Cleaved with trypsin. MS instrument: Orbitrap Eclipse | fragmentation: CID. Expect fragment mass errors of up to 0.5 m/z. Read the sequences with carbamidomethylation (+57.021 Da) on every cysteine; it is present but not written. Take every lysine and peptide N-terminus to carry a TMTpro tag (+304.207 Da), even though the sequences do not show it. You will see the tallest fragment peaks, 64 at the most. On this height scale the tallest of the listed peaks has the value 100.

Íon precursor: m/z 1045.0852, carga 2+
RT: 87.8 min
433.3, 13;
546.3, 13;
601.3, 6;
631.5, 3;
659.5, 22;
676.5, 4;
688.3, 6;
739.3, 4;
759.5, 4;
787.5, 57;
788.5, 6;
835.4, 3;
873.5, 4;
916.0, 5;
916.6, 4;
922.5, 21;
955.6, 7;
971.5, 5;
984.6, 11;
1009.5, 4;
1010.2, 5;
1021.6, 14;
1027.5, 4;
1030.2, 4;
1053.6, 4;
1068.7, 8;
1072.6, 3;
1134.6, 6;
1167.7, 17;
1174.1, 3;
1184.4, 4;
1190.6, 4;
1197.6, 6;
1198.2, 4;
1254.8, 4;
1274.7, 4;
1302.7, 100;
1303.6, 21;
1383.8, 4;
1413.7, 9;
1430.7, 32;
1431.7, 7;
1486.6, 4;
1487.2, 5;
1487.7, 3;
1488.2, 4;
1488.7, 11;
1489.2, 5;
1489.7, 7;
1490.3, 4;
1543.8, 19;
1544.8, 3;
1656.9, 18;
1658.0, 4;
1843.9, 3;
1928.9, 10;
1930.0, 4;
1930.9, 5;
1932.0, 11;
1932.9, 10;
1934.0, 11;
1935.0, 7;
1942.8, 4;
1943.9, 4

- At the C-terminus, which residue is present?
  R (arginine).

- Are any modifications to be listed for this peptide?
  No, none to report.

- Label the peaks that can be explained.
  601.3 [y5], 688.3 [y6], 835.4 [y7], 922.5 [y8], 1021.6 [y9], 1134.6 [y10], 1302.7 [y12], 1430.7 [y13], 1543.8 [y14], 1656.9 [y15], 433.3 [b1], 546.3 [b2], 659.5 [b3], 787.5 [b4], 955.6 [b6], 1068.7 [b7], 1167.7 [b8], 1254.8 [b9], 1488.7 [b11], 1843.9 [b14], 1413.7 [y13-NH3], 1383.8 [b10-H2O], 631.5 [a3], 759.5 [a4], 788.5 [b4 isotope], 1303.6 [y12 isotope], 1431.7 [y13 isotope], 1544.8 [y14 isotope], 1658.0 [y15 isotope]

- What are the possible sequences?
  QLLQPALVSFSPEEAR
ID confidence: 99%

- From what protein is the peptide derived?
  Cys-tRNA(Pro) deacylase YbaK (KY5_7030, A0A291QKF2), residues 89 to 104.